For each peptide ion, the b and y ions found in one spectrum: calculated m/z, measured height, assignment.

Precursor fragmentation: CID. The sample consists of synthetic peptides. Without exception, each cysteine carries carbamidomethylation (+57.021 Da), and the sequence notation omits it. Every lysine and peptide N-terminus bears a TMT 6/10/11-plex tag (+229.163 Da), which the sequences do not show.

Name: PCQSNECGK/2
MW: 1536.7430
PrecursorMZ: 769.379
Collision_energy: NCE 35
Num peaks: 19
376.276 32 y1
418.710 4 y5(2+)
433.297 37 y2
462.226 7 y6(2+)
487.254 32 b2
526.256 10 y7(2+)
593.328 99 y3
606.271 3 y8(2+)
615.312 54 b3
702.344 51 b4
722.370 49 y4
816.387 35 b5
836.413 44 y5
923.445 80 y6
945.430 100 b6
1051.504 28 y7
1105.460 28 b7
1162.482 11 b8
1211.535 17 y8

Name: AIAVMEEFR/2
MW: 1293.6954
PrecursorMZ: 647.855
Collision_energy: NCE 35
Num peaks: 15
301.207 30 b1
322.187 95 y2
414.291 25 b2
451.230 32 y3
485.328 32 b3
580.273 5 y4
584.397 47 b4
711.313 10 y5
715.437 30 b5
810.381 13 y6
844.480 57 b6
881.419 33 y7
973.523 100 b7
994.503 28 y8
1120.591 10 b8

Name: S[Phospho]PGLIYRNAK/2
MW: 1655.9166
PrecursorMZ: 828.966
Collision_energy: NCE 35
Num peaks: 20
376.276 14 y1
397.169 29 b1
447.313 4 y2
497.306 2 y6(2+)
551.243 2 b3
561.356 6 y3
630.885 100 y9(2+)
641.331 59 b9(2+)
664.327 13 b4
717.457 5 y4
777.411 10 b5
880.520 11 y5
940.474 1 b6
993.604 16 y6
1096.575 2 b7
1106.688 3 y7
1163.710 1 y8
1210.618 3 b8
1260.763 77 y9
1281.655 4 b9

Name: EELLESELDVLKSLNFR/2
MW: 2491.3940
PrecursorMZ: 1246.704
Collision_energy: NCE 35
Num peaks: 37
359.213 4 b1
436.230 3 y3
488.255 23 b2
549.314 3 y4
601.339 29 b3
603.382 6 y8(2+)
636.346 14 y5
714.424 24 b4
717.438 2 y10(2+)
825.475 12 y12(2+)
843.466 37 b5
889.996 2 y13(2+)
929.035 4 b12(2+)
930.498 13 b6
946.538 4 y14(2+)
972.551 3 b13(2+)
993.604 20 y6
1003.080 16 y15(2+)
1029.093 2 b14(2+)
1059.541 29 b7
1067.601 22 y16(2+)
1086.114 6 b15(2+)
1106.688 19 y7
1159.648 19 b16(2+)
1172.625 16 b8
1205.757 100 y8
1287.652 88 b9
1320.784 20 y9
1386.720 15 b10
1433.868 24 y10
1499.804 11 b11
1562.910 10 y11
1649.942 40 y12
1778.985 18 y13
1857.062 15 b12
1892.069 14 y14
1944.094 2 b13

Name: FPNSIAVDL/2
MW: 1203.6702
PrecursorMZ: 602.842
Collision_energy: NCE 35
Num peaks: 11
247.129 45 y2
346.197 14 y3
377.239 5 b1
417.234 23 y4
530.318 5 y5
588.334 9 b3
675.366 9 b4
788.450 55 b5
859.488 73 b6
958.556 100 b7
1073.583 14 b8

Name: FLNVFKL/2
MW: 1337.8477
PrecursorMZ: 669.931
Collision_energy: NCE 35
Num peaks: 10
377.239 31 b1
489.360 17 y2
490.323 26 b2
604.366 100 b3
636.428 35 y3
703.434 22 b4
735.497 17 y4
849.540 37 y5
850.502 35 b5
962.624 32 y6

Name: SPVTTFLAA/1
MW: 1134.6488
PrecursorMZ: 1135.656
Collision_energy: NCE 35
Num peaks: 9
317.202 1 b1
513.323 11 b3
614.371 14 b4
623.340 1 y6
715.419 25 b5
819.461 8 y8
862.487 67 b6
975.571 100 b7
1046.608 94 b8

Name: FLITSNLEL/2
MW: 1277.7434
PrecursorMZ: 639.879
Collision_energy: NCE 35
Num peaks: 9
261.145 20 y2
490.323 13 b2
603.407 80 b3
676.351 33 y6
704.454 27 b4
791.486 13 b5
905.529 53 b6
1018.613 100 b7
1147.656 13 b8

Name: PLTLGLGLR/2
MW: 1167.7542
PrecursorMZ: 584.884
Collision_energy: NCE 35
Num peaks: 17
175.119 14 y1
229.658 5 y4(2+)
288.203 3 y2
327.223 4 b1
345.224 8 y3
440.307 40 b2
458.309 10 y4
515.330 35 y5
541.355 48 b3
628.414 32 y6
654.439 33 b4
711.460 81 b5
729.462 63 y7
824.544 60 b6
842.546 26 y8
881.566 100 b7
994.650 48 b8

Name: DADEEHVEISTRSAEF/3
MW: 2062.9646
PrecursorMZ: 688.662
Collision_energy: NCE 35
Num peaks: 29
345.197 4 b1
366.166 2 y3
416.234 1 b2
455.735 1 y8(2+)
463.706 83 b6(2+)
513.240 23 b7(2+)
531.261 29 b3
569.791 1 y10(2+)
577.762 48 b8(2+)
609.299 6 y5
634.304 100 b9(2+)
638.320 14 y11(2+)
660.304 32 b4
677.820 4 b10(2+)
702.841 6 y12(2+)
710.347 12 y6
728.344 1 b11(2+)
767.363 8 y13(2+)
789.346 57 b5
797.379 38 y7
806.394 10 b12(2+)
849.910 5 b13(2+)
860.395 5 y15(2+)
885.429 26 b14(2+)
910.463 32 y8
926.405 8 b6
949.950 33 b15(2+)
1039.505 66 y9
1138.574 22 y10

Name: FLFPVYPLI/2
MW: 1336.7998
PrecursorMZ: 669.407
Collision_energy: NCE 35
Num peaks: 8
245.186 2 y2
342.239 53 y3
505.302 17 y4
604.370 10 y5
637.391 14 b3
701.423 10 y6
833.512 19 b5
996.576 100 b6

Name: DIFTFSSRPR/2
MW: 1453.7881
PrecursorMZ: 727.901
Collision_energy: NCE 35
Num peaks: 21
272.172 9 y2
345.197 31 b1
425.730 1 y7(2+)
428.273 1 y3
458.281 11 b2
515.305 3 y4
555.806 100 y9(2+)
592.319 18 b8(2+)
602.337 5 y5
605.350 11 b3
640.845 26 b9(2+)
706.397 34 b4
749.405 4 y6
850.453 8 y7
853.466 6 b5
940.498 5 b6
997.521 9 y8
1027.530 2 b7
1110.605 18 y9
1183.631 10 b8
1280.684 4 b9

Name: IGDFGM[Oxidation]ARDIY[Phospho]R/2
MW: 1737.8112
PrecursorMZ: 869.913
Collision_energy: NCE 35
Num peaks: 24
343.254 4 b1
400.276 3 b2
418.149 4 y2
515.303 100 b3
531.233 23 y3
604.800 3 b9(2+)
612.765 3 y9(2+)
646.260 8 y4
661.342 1 b10(2+)
662.371 3 b4
698.789 3 y11(2+)
719.393 4 b5
782.857 4 b11(2+)
802.361 6 y5
873.398 2 y6
937.465 2 b7
1020.433 3 y7
1077.455 2 y8
1093.566 5 b8
1208.593 19 b9
1224.523 53 y9
1321.677 3 b10
1396.572 3 y11
1564.707 4 b11